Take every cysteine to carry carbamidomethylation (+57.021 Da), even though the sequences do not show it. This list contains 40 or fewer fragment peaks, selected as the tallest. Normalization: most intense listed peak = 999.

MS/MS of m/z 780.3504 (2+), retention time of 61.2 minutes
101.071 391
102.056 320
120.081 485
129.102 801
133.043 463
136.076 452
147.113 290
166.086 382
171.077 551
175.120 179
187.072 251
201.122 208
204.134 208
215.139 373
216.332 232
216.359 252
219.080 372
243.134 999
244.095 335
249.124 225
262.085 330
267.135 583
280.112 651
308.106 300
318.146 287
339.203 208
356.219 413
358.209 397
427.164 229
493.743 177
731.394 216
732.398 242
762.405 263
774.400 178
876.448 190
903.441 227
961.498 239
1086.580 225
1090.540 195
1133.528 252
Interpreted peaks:
* 166.086 = y1 +F
* 267.135 = y2 +T
* 427.164 = y3 +C
* 308.106 = b2 +CF
* 774.400 = b6
* 903.441 = b7 +E
* 1133.528 = b9 +TE
* 249.124 = y2-18
* 493.743 = b8-18(2+)
* 133.043 = a1
* 280.112 = a2
* 339.203 = int. PLQ
* 101.071 = immonium Q
* 102.056 = immonium E
* 120.081 = immonium F
Peptide matches: {"CFKPLQETECTF": "high"}
Mods: only the fixed ones
Formula: C68H102N16O22S2
Monoisotopic mass: 1558.6796 Da
Mass error: +4.3 ppm
Cleavages seen: 6 of 11
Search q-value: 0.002
Specificity: one end was not made by the enzyme

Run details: Species in the dataset: Homo sapiens and Mus musculus. The protein sample was treated with trypsin for digestion. Fragmentation method: HCD.